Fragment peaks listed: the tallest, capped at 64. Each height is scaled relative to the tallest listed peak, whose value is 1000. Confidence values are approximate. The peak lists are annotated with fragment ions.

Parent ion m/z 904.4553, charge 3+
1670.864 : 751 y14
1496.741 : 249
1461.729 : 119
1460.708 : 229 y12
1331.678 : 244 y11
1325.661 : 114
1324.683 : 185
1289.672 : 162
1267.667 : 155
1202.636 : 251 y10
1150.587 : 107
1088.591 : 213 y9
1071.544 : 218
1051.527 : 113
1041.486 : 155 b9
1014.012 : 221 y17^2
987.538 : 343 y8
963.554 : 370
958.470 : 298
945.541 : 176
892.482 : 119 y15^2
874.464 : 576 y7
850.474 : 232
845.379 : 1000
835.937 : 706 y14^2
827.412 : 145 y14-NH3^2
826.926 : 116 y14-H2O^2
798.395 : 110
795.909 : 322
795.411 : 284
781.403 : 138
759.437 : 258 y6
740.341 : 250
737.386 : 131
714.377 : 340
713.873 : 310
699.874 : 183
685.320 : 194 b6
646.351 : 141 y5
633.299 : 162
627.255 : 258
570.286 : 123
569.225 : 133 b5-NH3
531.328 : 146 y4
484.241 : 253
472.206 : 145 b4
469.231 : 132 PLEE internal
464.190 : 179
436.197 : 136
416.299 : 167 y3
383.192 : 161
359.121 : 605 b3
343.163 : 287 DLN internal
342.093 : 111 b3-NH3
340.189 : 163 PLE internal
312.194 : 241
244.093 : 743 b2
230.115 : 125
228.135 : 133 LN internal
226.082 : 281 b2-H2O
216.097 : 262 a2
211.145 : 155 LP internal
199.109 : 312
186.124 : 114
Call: NEDLNVENLPLEENTIDIDDIKR (high, 99%)
Modified residues: none
Theoretical neutral mass: 2710.3297 Da
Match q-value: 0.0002
Neutral mass: 2710.344 Da
Residues the ladder does not order: N1-E2, N5-V6, E7-N8, P10-L11, I21-R23

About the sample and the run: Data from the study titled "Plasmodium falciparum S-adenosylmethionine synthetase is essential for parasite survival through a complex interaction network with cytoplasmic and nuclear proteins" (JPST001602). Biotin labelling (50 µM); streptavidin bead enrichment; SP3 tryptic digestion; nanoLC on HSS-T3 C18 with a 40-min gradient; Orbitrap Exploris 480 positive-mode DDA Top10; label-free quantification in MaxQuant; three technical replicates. The sample was digested using trypsin. Frag. method: HCD.